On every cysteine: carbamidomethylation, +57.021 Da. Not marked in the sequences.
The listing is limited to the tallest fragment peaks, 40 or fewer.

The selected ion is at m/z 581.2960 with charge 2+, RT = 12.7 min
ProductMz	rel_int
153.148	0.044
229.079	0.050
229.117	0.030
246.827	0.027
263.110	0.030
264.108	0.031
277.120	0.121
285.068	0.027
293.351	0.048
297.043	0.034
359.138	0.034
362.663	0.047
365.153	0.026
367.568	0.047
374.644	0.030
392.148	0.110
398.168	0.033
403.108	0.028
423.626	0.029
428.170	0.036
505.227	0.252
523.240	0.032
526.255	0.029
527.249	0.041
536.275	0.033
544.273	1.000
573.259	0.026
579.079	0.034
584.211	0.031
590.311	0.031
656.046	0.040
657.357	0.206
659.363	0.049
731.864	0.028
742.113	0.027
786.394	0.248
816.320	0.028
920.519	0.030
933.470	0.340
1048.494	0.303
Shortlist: none found

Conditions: Sample source (organism): Homo sapiens. Protein cleavage by trypsin. Instrument and fragmentation method: timsTOF Pro, CID.